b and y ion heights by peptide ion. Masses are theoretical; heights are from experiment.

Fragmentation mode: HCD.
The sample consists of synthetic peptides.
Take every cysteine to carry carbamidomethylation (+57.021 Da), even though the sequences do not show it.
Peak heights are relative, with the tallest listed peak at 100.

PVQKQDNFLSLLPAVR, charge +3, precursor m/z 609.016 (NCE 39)
175.1190 24 y1
197.1284 18 b2
221.6423 10 y4(2+)
274.1874 3 y2
325.1870 18 b3
345.2245 7 y3
348.6874 1 b6(2+)
405.7089 3 b7(2+)
442.2773 100 y4
453.2820 4 b4
479.2431 4 b8(2+)
535.7851 1 b9(2+)
555.3613 32 y5
581.3406 3 b5
668.4454 24 y6
696.3675 5 b6
755.4774 94 y7
810.4105 7 b7
868.5615 21 y8
957.4789 5 b8
1015.6299 3 y9
1129.6729 2 y10
1244.6997 2 y11
1372.7583 1 y12

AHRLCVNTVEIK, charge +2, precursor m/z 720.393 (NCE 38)
147.1128 77 y1
209.1033 21 b2
260.1969 53 y2
365.2044 16 b3
369.1974 12 b6(2+)
389.2395 11 y3
426.2189 63 b7(2+)
476.7427 100 b8(2+)
478.2885 6 b4
488.3079 4 y4
526.2769 13 b9(2+)
589.3555 4 y5
590.7982 12 b10(2+)
638.3192 15 b5
737.3875 25 b6
851.4305 33 b7
952.4781 32 b8
1051.5465 21 b9
1180.5891 89 b10
1293.6732 4 b11

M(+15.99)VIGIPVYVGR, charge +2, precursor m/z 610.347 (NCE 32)
175.1190 6 y1
232.1404 3 y2
247.1111 31 b2
331.2088 3 y3
345.7003 3 y6(2+)
360.1952 22 b3
417.2166 12 b4
494.2722 4 y4
530.3007 4 b5
593.3406 2 y5
690.3933 100 y6
803.4774 8 y7
860.4988 68 y8
973.5829 45 y9
1072.6514 3 y10

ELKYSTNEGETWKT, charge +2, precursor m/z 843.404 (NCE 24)
243.1339 8 b2
248.1605 50 y2
371.2289 21 b3
434.2398 17 y3
534.2922 42 b4
535.2875 25 y4
621.3243 12 b5
721.3515 21 y6
722.3412 100 y12(2+)
778.8832 38 y13(2+)
783.8754 29 b13(2+)
850.3941 8 y7
964.4371 12 y8
965.4575 8 b8
1065.4847 17 y9
1151.5215 12 b10
1152.5167 62 y10
1252.5692 12 b11
1315.5801 67 y11
1438.6486 17 b12
1443.6750 8 y12

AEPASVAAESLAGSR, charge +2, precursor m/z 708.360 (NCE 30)
175.1190 3 y1
201.0870 11 b2
262.1510 1 y2
298.1397 6 b3
319.1725 8 y3
369.1768 5 b4
390.2096 10 y4
456.2089 3 b5
503.2936 6 y5
555.2773 4 b6
590.3256 23 y6
608.3200 72 y13(2+)
626.3144 6 b7
719.3682 26 y7
790.4053 52 y8
861.4424 100 y9
960.5109 29 y10
1047.5430 56 y11
1118.5801 17 y12
1215.6328 25 y13

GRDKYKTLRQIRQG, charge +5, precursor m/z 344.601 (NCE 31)
204.0979 5 y2
214.1299 30 b2
229.1295 9 b4(2+)
283.8241 12 b7(3+)
310.6612 36 b5(2+)
329.1568 78 b3
360.1990 25 y3
373.5525 12 b9(3+)
374.7086 74 b6(2+)
379.2250 44 y6(2+)
416.2387 19 b10(3+)
435.7670 64 y7(2+)
453.9334 6 b11(3+)
457.2518 100 b4
473.2831 10 y4
486.2909 39 y8(2+)
550.3384 10 y9(2+)
601.3416 9 y5
620.3151 30 b5
623.8544 19 b10(2+)

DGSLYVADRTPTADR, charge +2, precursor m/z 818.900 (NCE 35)
173.0557 5 b2
175.1190 78 y1
260.0877 34 b3
290.1459 3 y2
361.1830 4 y3
373.1718 14 b4
408.7198 64 y7(2+)
462.2307 1 y4
466.2332 2 y8(2+)
501.7518 3 y9(2+)
536.2351 9 b5
551.2860 3 y10(2+)
559.2834 16 y5
632.8177 5 y11(2+)
635.3035 2 b6
660.3311 11 y6
689.3597 3 y12(2+)
706.3406 2 b7
732.8757 3 y13(2+)
761.3864 100 y14(2+)
816.4323 3 y7
821.3676 2 b8
977.4687 4 b9
1078.5164 3 b10
1276.6168 1 b12
1347.6539 6 b13
1462.6809 19 b14

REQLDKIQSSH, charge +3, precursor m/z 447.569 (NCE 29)
156.0768 84 y1
243.1088 20 y2
286.1510 20 b2
330.1408 33 y3
350.1928 23 y6(2+)
385.7114 3 b6(2+)
407.7063 4 y7(2+)
414.2096 45 b3
458.1994 45 y4
506.2827 7 b8(2+)
527.2936 38 b4
549.7988 6 b9(2+)
571.2834 46 y5
593.3148 10 b10(2+)
642.3206 100 b5
699.3784 9 y6
770.4155 46 b6
814.4053 7 y7
883.4996 3 b7

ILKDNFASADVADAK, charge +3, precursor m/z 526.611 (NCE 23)
147.1128 1 y1
218.1499 12 y2
227.1754 12 b2
333.1768 4 y3
345.1768 7 y7(2+)
366.2080 16 b6(2+)
388.6929 15 y8(2+)
401.7265 27 b7(2+)
404.2140 16 y4
424.2114 6 y9(2+)
445.2425 10 b8(2+)
480.7611 3 b9(2+)
503.2824 17 y5
538.2745 10 b10(2+)
584.3402 4 b5
587.8088 3 b11(2+)
618.3093 69 y6
676.3281 31 y13(2+)
680.8408 3 b13(2+)
689.3464 36 y7
731.4086 26 b6
732.8701 22 y14(2+)
776.3785 100 y8
802.4457 14 b7
847.4156 12 y9
889.4778 4 b8
960.5149 1 b9
1075.5419 2 b10

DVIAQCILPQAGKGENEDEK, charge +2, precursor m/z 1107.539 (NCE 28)
215.1026 10 b2
276.1554 19 y2
328.1867 19 b3
391.1823 5 y3
399.2238 14 b4
527.2824 10 b5
634.2679 5 y5
687.3130 19 b6
800.3971 24 b7
820.3319 14 y7
844.4014 5 y15(2+)
908.4307 10 y16(2+)
913.4811 24 b8
943.9493 24 y17(2+)
1000.4913 14 y18(2+)
1005.4484 14 y9
1050.0255 10 y19(2+)
1076.4855 10 y10
1301.5968 100 y12
1414.6809 19 y13
1527.7649 5 y14

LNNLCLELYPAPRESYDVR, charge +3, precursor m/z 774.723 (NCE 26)
175.1190 3 y1
228.1343 28 b2
274.1874 55 y2
342.1772 31 b3
455.2613 12 b4
511.2567 3 y8(2+)
546.7753 1 y9(2+)
595.3016 22 y10(2+)
615.2919 4 b5
676.8333 25 y11(2+)
728.3760 2 b6
733.3754 23 y12(2+)
797.8966 39 y13(2+)
854.4387 49 y14(2+)
857.4186 2 b7
934.4540 100 y15(2+)
970.5026 2 b8
990.9960 26 y16(2+)
1024.9910 1 b17(2+)
1048.0175 34 y17(2+)
1105.0389 6 y18(2+)
1133.5659 2 b9

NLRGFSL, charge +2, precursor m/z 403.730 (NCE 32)
132.1019 100 y1
219.1339 54 y2
228.1343 8 b2
384.2354 14 b3
441.2568 19 b4
579.3250 47 y5
588.3253 51 b5
675.3573 55 b6
692.4090 18 y6